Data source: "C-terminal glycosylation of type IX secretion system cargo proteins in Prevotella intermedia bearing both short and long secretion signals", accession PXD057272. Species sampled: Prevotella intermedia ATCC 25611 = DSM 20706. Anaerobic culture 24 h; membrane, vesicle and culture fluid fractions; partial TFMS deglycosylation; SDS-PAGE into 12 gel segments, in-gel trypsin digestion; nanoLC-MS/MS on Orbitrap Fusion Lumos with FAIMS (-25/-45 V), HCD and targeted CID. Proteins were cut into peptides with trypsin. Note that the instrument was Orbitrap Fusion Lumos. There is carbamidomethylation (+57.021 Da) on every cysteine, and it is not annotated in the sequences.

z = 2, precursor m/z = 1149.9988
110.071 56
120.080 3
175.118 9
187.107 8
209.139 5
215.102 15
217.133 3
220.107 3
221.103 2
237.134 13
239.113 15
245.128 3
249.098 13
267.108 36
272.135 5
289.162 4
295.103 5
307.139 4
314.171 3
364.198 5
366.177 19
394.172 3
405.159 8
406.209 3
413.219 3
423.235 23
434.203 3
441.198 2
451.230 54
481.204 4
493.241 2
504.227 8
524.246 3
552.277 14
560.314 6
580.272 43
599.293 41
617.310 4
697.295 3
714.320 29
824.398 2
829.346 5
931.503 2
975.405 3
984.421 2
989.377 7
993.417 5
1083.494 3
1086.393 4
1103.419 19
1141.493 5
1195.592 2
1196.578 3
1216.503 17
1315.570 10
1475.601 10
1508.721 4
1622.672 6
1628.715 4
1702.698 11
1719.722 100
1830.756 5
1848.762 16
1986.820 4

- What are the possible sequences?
  DVVHEPFCVINCDDFYNR
Posterior probability: 99%
Not ruled out: n/a

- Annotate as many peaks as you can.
  immonium H at 110.071, immonium F at 120.080, y1+ at 175.118, a2+ at 187.107, internal VH-CO at 209.139, b2+ at 215.102, internal PF-CO at 217.133, internal VH at 237.134, internal HE-CO at 239.113, internal PF at 245.128, internal HE-H2O at 249.098, internal HE at 267.108, y2-NH3+ at 272.135, y2+ at 289.162, b3+ at 314.171, internal VHE at 366.177, internal PFC at 405.159, a4+ at 423.235, b4+ at 451.230, internal PFCV at 504.227, a5+ at 552.277, b5+ at 580.272, y4+ at 599.293, internal PFCVI at 617.310, y5-NH3+ at 697.295, y5+ at 714.320, b7+ at 824.398, y6+ at 829.346, b8+ at 984.421, y7+ at 989.377, y15++ at 993.417, b9+ at 1083.494, y8-NH3+ at 1086.393, y8+ at 1103.419, parent-NH3++ at 1141.493, b10+ at 1196.578, y9+ at 1216.503, y10+ at 1315.570, y11+ at 1475.601, y12+ at 1622.672, y13-NH3+ at 1702.698, y13+ at 1719.722, b15-NH3+ at 1830.756, y14+ at 1848.762

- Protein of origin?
  Nucleotidyltransferase (CUC04_09605, A0A2G9ICY9), residues 109 to 126 (shared; other genes: 11).

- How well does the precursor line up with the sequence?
  The mass error is -0.1 ppm, as the calculated m/z is 1149.9990.

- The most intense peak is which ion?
  The ion y13+ gives the peak at m/z 1719.722; it corresponds to the last 13 residues (PFCVINCDDFYNR), charge 1+.

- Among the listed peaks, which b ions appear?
  b2, b3, b4, b5, b7, b8, b9 and b10.